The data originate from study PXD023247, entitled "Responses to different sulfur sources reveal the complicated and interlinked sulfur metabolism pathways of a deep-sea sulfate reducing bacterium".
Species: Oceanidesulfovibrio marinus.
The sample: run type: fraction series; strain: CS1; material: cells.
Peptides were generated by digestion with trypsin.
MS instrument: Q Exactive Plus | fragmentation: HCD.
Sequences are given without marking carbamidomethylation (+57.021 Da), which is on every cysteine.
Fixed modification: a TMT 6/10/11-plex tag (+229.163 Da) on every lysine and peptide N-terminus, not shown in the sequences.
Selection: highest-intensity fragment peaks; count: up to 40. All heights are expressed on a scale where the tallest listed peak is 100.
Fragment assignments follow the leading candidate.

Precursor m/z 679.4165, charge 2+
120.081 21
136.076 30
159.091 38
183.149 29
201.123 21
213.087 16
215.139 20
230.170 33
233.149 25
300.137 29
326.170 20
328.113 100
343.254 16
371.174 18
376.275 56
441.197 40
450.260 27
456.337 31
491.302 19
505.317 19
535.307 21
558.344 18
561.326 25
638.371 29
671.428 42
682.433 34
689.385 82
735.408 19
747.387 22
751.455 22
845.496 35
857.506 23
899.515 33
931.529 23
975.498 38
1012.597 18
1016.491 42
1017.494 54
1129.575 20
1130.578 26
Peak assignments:
y(2)+	233.149
b(1)+	343.254
b(8)+	899.515
b(9)+	1012.597
y(2)-H2O+	215.139
intact tag	230.170
Putative peptide: LSGLGGQGIITL, medium
Precursor neutral mass: 1356.818 Da